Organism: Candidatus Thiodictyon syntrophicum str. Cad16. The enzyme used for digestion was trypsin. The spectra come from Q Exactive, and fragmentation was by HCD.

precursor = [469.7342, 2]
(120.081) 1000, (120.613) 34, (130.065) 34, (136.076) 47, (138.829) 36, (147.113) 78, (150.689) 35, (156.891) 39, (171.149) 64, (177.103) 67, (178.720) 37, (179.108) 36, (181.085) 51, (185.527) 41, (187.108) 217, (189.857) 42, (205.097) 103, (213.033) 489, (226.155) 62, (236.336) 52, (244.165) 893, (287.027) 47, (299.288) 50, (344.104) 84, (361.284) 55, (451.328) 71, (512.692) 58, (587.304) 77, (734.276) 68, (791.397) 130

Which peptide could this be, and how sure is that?
FGFDLDPK - 99%

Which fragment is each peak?
| m/z | ion |
|---|---|
| 120.081 | imm. F |
| 147.113 | y1+ |
| 177.103 | a2+ |
| 205.097 | b2+ |
| 226.155 | y2-H2O+ |
| 244.165 | y2+ |
| 587.304 | y5+ |
| 791.397 | y7+ |

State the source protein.
Penicillin-binding protein 1A (THSYN_12995, A0A2K8UGU8), residues 535 to 542.